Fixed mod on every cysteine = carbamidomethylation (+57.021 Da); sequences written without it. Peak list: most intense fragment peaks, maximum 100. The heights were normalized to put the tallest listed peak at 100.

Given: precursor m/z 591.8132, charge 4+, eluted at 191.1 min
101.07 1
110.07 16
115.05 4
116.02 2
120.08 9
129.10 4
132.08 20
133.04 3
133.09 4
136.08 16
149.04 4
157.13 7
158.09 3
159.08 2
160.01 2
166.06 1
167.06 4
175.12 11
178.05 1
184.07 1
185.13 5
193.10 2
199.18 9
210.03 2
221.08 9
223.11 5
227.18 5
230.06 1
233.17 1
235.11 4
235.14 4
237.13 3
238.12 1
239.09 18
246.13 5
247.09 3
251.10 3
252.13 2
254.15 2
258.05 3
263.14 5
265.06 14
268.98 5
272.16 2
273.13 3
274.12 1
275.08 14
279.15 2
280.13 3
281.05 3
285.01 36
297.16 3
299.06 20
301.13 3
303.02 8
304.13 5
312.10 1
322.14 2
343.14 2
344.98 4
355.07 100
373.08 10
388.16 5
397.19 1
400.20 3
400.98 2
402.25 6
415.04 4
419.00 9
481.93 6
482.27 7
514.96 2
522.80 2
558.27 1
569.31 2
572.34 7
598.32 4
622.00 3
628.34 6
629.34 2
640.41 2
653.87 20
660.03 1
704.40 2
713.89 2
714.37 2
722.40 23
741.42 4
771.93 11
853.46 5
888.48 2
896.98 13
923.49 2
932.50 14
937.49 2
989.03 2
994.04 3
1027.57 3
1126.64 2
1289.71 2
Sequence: NCLLASYVHYVFRLPEVQR (high, 99%)
Matched intensity: 39% | Bond coverage: 14 of 18 | Protein match: Dedicator of cytokinesis protein 8 (DOCK8, Q8NF50) | Location: 845-863 | Order not fixed by the main ion series: N1-C2, F12-R13, P15-E16, V17-Q18
Ion assignments:
- 101.07: imm. Q
- 110.07: imm. H
- 120.08: imm. F
- 133.04: imm. C(cam)
- 136.08: imm. Y
- 158.09: y1-NH3
- 175.12: y1
- 247.09: a2
- 254.15: int LAS-H2O
- 258.05: b2-NH3
- 272.16: int LAS
- 275.08: b2
- 304.13: int ASY-H2O
- 322.14: int ASY
- 388.16: b3
- 400.20: int YVH
- 402.25: y3
- 481.93: y11³⁺
- 482.27: y11³⁺ iso1
- 514.96: y12³⁺
- 522.80: y8²⁺
- 569.31: y13³⁺
- 572.34: y9²⁺
- 598.32: y14³⁺
- 622.00: y15³⁺
- 628.34: y5
- 653.87: y10²⁺
- 713.89: y11-NH3²⁺
- 722.40: y11²⁺
- 741.42: y6
- 771.93: y12²⁺
- 853.46: y13²⁺
- 888.48: y14-NH3²⁺
- 896.98: y14²⁺
- 923.49: y15-H2O²⁺
- 932.50: y15²⁺
- 989.03: y16²⁺
- 1027.57: y8-NH3
- 1126.64: y9-NH3
- 1289.71: y10-NH3

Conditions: Organism of origin: Homo sapiens. Sample details: material: peripheral blood mononuclear cells; treatment: inflammatory stimulation plus dexamethasone; extract: nuclear proteins; method: Q Exactive LC-MS/MS. The enzyme used for digestion was trypsin. Peptide fragmentation: HCD.